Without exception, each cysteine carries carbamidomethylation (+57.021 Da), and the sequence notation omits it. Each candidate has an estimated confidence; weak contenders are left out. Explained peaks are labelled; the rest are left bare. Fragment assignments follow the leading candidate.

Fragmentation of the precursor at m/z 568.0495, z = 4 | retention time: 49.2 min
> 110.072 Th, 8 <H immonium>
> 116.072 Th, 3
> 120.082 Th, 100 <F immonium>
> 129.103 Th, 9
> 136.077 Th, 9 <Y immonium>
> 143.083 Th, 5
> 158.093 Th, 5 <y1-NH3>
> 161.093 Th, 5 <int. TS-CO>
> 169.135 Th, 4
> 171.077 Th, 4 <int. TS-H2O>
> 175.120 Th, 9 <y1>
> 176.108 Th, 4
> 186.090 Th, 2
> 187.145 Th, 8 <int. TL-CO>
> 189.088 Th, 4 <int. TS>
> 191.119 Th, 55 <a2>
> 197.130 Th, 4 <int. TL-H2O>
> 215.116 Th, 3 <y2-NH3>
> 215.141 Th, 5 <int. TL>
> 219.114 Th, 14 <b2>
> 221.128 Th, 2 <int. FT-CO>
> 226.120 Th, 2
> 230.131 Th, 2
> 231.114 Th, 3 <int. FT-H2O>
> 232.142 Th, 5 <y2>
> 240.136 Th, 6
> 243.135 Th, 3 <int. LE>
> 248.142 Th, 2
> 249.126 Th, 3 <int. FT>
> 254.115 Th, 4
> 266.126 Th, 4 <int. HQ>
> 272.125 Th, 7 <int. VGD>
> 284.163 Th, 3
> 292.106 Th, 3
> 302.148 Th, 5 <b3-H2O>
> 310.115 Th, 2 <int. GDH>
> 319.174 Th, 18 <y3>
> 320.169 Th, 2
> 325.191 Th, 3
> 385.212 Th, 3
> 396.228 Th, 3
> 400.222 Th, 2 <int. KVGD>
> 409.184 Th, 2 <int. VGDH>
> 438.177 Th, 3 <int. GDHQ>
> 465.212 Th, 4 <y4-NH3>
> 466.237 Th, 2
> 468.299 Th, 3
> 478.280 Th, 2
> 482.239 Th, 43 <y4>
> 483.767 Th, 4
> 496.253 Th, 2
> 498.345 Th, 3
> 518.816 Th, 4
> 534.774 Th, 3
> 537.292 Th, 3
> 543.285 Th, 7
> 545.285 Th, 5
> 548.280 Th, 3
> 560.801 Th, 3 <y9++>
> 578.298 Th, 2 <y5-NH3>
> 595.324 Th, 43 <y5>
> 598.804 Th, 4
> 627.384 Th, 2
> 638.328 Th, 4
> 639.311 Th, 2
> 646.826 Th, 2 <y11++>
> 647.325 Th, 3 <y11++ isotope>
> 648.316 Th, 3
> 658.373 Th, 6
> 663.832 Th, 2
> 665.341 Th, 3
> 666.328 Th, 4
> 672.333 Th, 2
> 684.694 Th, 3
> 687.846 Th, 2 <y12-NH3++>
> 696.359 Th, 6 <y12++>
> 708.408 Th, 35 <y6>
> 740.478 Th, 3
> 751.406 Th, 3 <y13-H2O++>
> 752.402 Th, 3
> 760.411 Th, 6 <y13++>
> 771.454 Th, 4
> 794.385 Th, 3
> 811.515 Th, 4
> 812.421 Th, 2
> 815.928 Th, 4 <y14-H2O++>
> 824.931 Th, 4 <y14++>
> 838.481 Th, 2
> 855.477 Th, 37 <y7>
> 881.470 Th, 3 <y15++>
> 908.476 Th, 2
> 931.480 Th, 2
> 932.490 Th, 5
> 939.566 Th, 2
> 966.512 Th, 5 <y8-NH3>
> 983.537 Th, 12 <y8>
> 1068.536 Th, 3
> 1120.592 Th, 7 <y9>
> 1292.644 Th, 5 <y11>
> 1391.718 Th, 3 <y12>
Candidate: AFTSTLEKVGDHQFLLYSGR
Assignment confidence: very strong, 99%
Other possibilities: none
Elemental formula: C103H157N27O31
Theoretical neutral mass: 2268.1539 Da
Precursor error: +6.6 ppm
Intensity explained: 75%
Protein: Uncharacterized protein KIAA2013 (KIAA2013, Q8IYS2)
Location: 231-250
Neutral mass: 2268.169 Da

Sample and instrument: The sample originates from Homo sapiens. For digestion, trypsin was used. Fragmented by HCD.